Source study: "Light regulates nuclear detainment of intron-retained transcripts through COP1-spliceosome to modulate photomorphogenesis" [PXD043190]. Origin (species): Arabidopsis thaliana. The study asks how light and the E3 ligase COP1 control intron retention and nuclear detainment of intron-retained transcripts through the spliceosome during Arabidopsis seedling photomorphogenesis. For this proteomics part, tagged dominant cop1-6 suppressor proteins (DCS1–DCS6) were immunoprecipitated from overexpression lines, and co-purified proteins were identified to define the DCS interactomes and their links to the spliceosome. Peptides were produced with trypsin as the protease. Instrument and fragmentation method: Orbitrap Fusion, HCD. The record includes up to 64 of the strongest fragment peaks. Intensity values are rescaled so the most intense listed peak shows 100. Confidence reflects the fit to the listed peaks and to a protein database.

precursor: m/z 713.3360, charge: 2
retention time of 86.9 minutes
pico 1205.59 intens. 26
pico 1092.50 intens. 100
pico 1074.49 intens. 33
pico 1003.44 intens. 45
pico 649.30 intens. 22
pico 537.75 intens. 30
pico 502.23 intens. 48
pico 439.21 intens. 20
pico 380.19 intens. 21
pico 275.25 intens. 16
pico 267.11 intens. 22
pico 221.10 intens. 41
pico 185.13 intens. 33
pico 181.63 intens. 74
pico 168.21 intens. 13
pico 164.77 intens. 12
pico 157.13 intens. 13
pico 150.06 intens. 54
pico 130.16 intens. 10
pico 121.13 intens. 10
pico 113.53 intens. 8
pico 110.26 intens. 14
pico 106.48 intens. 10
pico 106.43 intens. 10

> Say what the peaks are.
150.06 [y1 +M], 221.10 [y2 +A], 267.11 [b2 +EH], 380.19 [b3 +I], 649.30 [b6 +PDG], 439.21 [b8++ +LD], 1092.50 [b11 +GSA], 1205.59 [b12 +L], 1003.44 [b10-H2O], 502.23 [b10-H2O++], 1074.49 [b11-H2O], 537.75 [b11-H2O++], 157.13 [internal AL-CO], 185.13 [internal AL]

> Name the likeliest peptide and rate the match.
#1 EHIPDGLDGSALAM (99%)

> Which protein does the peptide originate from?
Nitrate reductase [NADH] 2 (NIA2, P11035), residues 874 to 887; the same sequence is also encoded elsewhere (other genes: 3).

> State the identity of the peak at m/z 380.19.
The annotation at m/z 380.19 is b3, which stands for the first 3 residues (EHI), charge 1+.

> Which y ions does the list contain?
y1 and y2.

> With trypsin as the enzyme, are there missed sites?
No missed cleavages.